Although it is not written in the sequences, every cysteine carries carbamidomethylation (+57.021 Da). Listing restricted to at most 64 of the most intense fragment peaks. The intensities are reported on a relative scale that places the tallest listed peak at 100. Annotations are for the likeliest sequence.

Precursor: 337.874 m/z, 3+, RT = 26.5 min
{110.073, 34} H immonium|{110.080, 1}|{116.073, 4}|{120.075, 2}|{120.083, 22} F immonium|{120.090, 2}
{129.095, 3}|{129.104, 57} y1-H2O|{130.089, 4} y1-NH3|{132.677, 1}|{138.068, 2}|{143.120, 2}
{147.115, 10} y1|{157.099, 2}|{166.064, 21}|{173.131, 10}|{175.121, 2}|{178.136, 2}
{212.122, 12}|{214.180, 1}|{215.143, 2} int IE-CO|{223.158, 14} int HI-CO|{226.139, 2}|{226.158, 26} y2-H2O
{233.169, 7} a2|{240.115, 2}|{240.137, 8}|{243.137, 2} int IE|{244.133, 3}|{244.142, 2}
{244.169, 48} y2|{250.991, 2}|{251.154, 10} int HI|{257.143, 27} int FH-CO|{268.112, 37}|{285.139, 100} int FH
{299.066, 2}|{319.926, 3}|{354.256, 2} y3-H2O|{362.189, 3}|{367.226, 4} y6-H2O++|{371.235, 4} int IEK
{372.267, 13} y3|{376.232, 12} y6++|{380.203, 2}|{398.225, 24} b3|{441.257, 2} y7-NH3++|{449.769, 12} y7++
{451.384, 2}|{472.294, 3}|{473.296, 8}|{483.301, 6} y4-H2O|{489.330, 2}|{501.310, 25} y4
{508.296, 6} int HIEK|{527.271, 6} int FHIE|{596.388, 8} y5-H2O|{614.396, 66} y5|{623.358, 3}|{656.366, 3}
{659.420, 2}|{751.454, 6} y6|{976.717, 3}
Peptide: IFHIEKPK
Confidence in the match: very strong, 99%
Modifications: none | Molecular formula: C49H78N12O11 | Bond coverage: 7 of 7 | Observed mass: 1010.600 Da

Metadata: Sample origin: Homo sapiens. Fragmentation = HCD.